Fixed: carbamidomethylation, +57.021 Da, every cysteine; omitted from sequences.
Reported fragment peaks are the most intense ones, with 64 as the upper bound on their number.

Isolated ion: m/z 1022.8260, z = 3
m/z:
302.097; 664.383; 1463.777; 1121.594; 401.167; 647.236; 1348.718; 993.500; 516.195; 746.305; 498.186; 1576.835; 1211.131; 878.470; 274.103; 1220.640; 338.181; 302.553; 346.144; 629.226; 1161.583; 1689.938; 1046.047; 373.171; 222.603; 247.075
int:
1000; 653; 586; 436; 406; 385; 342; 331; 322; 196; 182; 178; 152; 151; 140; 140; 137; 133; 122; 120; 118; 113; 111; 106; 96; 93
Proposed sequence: N(+0.98)GEVDMVETGSQELIDQVKDVDGAVVYR
Confidence: 98%
Chemical formula: C129H208N34O50S; Calculated mass: 3065.4499 Da; Precursor mass error: +2.0 ppm; Matched intensity: 93%; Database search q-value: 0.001; Observed mass: 3065.456 Da; Residues the ladder does not order: N1-E3, E8-T9, G10-E13, V21-D22, G23-V26, Y27-R28
Interpreted peaks: 338.18 y_2, 664.38 y_6, 878.47 y_8, 993.50 y_9, 1121.59 y_10, 1220.64 y_11, 1348.72 y_12, 1463.78 y_13, 1576.84 y_14, 1689.94 y_15, 1046.05 y_19++, 302.10 b_3, 401.17 b_4, 516.20 b_5, 647.24 b_6, 746.31 b_7, 498.19 b_5-H2O, 629.23 b_6-H2O, 274.10 a_3, 373.17 a_4, 247.08 int. DM, 346.14 int. VDM

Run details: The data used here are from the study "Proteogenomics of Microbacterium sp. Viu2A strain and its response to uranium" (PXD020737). Origin (species): Microbacterium sp. Protein digestion was performed with trypsin. Data acquired on Q Exactive HF.